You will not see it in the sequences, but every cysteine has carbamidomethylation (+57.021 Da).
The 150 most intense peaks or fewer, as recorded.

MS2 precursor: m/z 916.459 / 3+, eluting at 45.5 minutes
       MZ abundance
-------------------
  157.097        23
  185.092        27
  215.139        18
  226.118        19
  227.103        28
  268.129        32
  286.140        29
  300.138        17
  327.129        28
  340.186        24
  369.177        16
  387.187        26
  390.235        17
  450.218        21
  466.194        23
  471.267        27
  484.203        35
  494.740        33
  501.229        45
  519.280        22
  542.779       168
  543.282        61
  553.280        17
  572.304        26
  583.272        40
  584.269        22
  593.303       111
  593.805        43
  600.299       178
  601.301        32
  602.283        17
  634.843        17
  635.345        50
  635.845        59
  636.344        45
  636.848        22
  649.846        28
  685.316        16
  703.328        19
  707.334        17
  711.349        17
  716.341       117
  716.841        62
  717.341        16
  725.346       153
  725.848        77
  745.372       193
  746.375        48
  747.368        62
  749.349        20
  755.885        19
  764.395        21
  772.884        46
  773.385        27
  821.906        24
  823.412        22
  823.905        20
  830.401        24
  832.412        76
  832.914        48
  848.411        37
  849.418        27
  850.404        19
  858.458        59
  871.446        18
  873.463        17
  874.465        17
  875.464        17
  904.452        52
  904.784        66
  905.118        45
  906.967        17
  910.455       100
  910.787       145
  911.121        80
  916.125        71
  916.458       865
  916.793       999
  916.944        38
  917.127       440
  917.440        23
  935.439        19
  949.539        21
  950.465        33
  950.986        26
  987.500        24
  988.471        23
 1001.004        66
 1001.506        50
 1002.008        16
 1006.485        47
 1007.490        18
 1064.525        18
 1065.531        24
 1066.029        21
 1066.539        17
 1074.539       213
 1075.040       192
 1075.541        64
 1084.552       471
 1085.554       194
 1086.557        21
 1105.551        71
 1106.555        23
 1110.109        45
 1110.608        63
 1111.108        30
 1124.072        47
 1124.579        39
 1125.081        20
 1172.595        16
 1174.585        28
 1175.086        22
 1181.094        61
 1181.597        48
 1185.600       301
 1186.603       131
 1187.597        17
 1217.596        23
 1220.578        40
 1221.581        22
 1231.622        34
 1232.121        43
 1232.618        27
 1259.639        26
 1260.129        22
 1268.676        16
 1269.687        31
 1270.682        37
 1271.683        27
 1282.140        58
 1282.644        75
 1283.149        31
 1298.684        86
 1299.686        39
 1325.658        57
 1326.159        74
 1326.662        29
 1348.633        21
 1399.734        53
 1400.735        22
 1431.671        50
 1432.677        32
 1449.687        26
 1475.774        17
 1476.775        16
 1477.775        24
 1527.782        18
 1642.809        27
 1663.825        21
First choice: PSTTNVFTSAVDQTITPELPEEKDK [secure, 99%]
Modified residues: none | Intensity explained: 78% | Cleavages seen: 21 of 24 | Order not fixed by the main ion series: P20-E21, K23-K25
Assigned peaks:
390.235 → y3 +KDK
519.280 → y4 +E
745.372 → y6 +PE
858.458 → y7 +L
987.500 → y8 +E
1084.552 → y9 +P
542.779 → y9++
1185.600 → y10 +T
593.303 → y10++
1298.684 → y11 +I
649.846 → y11++
1399.734 → y12 +T
1527.782 → y13 +Q
764.395 → y13++
1642.809 → y14 +D
821.906 → y14++
871.446 → y15++ +V
906.967 → y16++ +A
1001.004 → y18++ +TS
1074.539 → y19++ +F
1124.072 → y20++ +V
1181.094 → y21++ +N
1231.622 → y22++ +T
1282.140 → y23++ +T
1325.658 → y24++ +S
185.092 → b2 +PS
286.140 → b3 +T
387.187 → b4 +T
501.229 → b5 +N
600.299 → b6 +V
747.368 → b7 +F
848.411 → b8 +T
935.439 → b9 +S
1006.485 → b10 +A
1105.551 → b11 +V
1220.578 → b12 +D
1348.633 → b13 +Q
1449.687 → b14 +T
1663.825 → b16 +IT
755.885 → y13-NH3++
1065.531 → y19-H2O++
268.129 → b3-H2O
369.177 → b4-H2O
484.203 → b5-NH3
583.272 → b6-NH3
830.401 → b8-H2O
988.471 → b10-H2O
1431.671 → b14-H2O
157.097 → a2
572.304 → a6
910.455 → parent-H2O+++
916.458 → parent+++
215.139 → internal TI
227.103 → internal PE
340.186 → internal PEL
543.282 → y9++ isotope
593.805 → y10++ isotope
601.301 → b6 isotope
746.375 → y6 isotope
849.418 → b8 isotope
910.787 → parent-H2O+++ isotope
911.121 → parent-H2O+++ 2nd isotope
916.793 → parent+++ isotope
917.127 → parent+++ 2nd isotope
1001.506 → y18++ isotope
1002.008 → y18++ 2nd isotope
1007.490 → b10 isotope
1066.029 → y19-H2O++ isotope
1066.539 → y19-H2O++ 2nd isotope
1075.040 → y19++ isotope
1075.541 → y19++ 2nd isotope
1085.554 → y9 isotope
1086.557 → y9 2nd isotope
1106.555 → b11 isotope
1124.579 → y20++ isotope
1125.081 → y20++ 2nd isotope
1181.597 → y21++ isotope
1186.603 → y10 isotope
1187.597 → y10 2nd isotope
1221.581 → b12 isotope
1232.121 → y22++ isotope
1232.618 → y22++ 2nd isotope
1282.644 → y23++ isotope
1283.149 → y23++ 2nd isotope
1299.686 → y11 isotope
1326.159 → y24++ isotope
1326.662 → y24++ 2nd isotope
1400.735 → y12 isotope
1432.677 → b14-H2O isotope

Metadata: Fragmentation = HCD. No biological sample was used; the peptides were synthesised.